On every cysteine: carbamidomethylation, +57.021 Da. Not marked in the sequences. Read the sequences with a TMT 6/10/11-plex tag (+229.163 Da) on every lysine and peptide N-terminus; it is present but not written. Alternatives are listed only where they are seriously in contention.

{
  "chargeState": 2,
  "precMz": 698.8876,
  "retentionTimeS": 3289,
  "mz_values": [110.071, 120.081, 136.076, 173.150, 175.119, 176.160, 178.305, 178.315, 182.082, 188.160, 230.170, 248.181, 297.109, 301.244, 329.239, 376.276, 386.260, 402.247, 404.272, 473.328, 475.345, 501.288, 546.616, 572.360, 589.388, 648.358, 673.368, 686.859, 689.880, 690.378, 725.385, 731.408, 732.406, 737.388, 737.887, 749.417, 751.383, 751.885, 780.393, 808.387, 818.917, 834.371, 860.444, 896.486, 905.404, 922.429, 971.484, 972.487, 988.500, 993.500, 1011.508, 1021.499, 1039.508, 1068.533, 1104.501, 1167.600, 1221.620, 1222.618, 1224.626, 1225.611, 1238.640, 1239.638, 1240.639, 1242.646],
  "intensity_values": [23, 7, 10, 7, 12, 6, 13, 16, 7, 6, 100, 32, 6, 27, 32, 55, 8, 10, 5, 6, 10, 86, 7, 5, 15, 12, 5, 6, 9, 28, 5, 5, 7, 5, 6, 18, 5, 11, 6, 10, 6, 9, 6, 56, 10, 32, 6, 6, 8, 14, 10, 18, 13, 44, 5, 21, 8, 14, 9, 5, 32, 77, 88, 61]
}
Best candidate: VGDFCNVK
Confidence: very high, 99%
Formula: C56[13C]8H103N13[15N]2O17S
Theoretical neutral mass: 1395.7586 Da
Precursor error: +1.5 ppm
Share of listed intensity explained: 51%
Cleavages seen: 7 of 7
Measured neutral mass: 1395.761 Da
Order taken from the database: none
Peak assignments:
- imm(F), 120.08
- cleaved tag, 230.17
- a1, 301.24
- b1, 329.24
- y1, 376.28
- b2, 386.26
- y2, 475.35
- b3, 501.29
- y3-NH3, 572.36
- y3, 589.39
- b4, 648.36
- parent-H2O^2+, 689.88
- parent-NH3^2+, 690.38
- y4-H2O, 731.41
- y4, 749.42
- a5, 780.39
- b5, 808.39
- y5, 896.49
- b6-NH3, 905.40
- b6, 922.43
- y6-H2O, 993.50
- y6, 1011.51
- b7, 1021.50
- y7, 1068.53

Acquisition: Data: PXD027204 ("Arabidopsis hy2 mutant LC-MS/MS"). The biological source of the sample is Arabidopsis thaliana. The sample: strain: Col-4; material: seedlings; genotype: wild type; medium: half-strength Murashige and Skoog, 1% sucrose, agar; fraction: 5. The peptides come from proteins digested with trypsin. Instrument = Orbitrap Fusion Lumos; fragmentation = HCD.